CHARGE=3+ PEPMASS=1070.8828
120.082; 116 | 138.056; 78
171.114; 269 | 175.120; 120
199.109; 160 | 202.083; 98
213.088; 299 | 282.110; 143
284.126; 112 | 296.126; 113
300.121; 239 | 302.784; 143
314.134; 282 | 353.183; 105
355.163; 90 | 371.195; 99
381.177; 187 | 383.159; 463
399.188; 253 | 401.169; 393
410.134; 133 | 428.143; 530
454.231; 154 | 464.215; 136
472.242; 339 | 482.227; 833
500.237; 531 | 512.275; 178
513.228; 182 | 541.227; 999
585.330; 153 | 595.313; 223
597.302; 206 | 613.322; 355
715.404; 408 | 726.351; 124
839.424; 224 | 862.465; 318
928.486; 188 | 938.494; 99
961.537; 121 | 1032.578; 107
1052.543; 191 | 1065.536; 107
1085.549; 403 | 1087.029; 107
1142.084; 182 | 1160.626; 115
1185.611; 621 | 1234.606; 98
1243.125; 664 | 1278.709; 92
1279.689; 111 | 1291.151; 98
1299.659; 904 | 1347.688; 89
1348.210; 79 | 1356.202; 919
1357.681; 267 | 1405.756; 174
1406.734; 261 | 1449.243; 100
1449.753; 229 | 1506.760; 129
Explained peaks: 175.120 y1 +R; 597.302 y5; 726.351 y6 +E; 839.424 y7 +L; 938.494 y8 +V; 1052.543 y9 +N; 1278.709 y11 +LL; 928.486 y15++; 1085.549 y18++ +GQE; 1142.084 y19++ +L; 1185.611 y20++ +S; 1299.659 y22++ +ID; 1356.202 y23++ +I; 1449.243 y25++ +SV; 1506.760 y26++ +D; 199.109 b2 +TP; 314.134 b3 +D; 401.169 b4 +S; 500.237 b5 +V; 613.322 b6 +I; 355.163 y6-NH3++; 1234.606 y21-NH3++; 1291.151 y22-NH3++; 1347.688 y23-NH3++; 296.126 b3-H2O; 383.159 b4-H2O; 482.227 b5-H2O; 595.313 b6-H2O; 171.114 a2; 472.242 a5; 585.330 a6; 213.088 int. PD; 282.110 int. PDS-H2O; 300.121 int. PDS; 399.188 int. PDSV; 512.275 int. PDSVI; 120.082 imm. F; 1449.753 y25++ isotope
Matches:
- TPDSVIIDSLGQEERYELLNVLEFTSSR (confidence 99%)
Precursor error: +5.4 ppm
Backbone bonds with an ion: 16 of 27
Species: Rattus norvegicus
Observed mass: 3209.627 Da

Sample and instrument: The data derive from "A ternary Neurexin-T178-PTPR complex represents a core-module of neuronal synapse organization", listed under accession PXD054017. Organisms in this study: Mus musculus and Rattus norvegicus. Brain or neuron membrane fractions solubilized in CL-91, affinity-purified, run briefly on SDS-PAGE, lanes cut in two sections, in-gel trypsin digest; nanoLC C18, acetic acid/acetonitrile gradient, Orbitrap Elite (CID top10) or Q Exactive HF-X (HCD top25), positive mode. Protein digestion was performed with trypsin. These are HCD spectra.